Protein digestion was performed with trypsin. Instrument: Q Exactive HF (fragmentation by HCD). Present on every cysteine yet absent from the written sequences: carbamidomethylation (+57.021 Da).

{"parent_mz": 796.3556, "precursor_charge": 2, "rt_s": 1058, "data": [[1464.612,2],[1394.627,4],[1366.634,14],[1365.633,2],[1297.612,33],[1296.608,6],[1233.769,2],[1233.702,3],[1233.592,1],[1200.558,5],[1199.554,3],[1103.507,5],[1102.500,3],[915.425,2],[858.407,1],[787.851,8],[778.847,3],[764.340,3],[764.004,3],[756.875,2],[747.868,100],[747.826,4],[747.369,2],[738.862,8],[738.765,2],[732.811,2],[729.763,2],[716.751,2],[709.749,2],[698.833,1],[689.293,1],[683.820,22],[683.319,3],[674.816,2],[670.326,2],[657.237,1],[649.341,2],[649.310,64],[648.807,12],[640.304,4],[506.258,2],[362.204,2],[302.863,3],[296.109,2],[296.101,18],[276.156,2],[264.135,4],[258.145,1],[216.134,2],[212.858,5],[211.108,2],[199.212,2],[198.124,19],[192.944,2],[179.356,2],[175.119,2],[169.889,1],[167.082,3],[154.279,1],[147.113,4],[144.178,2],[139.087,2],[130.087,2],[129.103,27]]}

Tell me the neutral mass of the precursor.
1590.697 Da, found by subtracting 1.00728 from the m/z and multiplying the difference by 2.

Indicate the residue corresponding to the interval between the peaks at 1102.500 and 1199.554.
Gap 97.054: proline (P), residue mass 97.053.

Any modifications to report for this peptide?
Yes, as follows: phosphorylation on S2.

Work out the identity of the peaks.
y1-H2O: 129.103
y1-NH3: 130.087
y1: 147.113
b2-H3PO4: 198.124
y2-NH3: 258.145
b2: 296.101
y3: 362.204
y5: 506.258
y13²⁺: 648.807
y14-H3PO4²⁺: 683.319
prec-H3PO4²⁺: 747.369
y11: 1102.500
y12: 1199.554
y13: 1296.608
y14-H3PO4: 1365.633

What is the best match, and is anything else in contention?
KS[Phospho]PPSTGSTYGSSQK
Confidence: 99%

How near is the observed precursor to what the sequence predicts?
Referenced to the computed m/z of 796.3536, the error is +2.5 ppm.

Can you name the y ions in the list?
y1, y3, y5, y11, y12 and y13.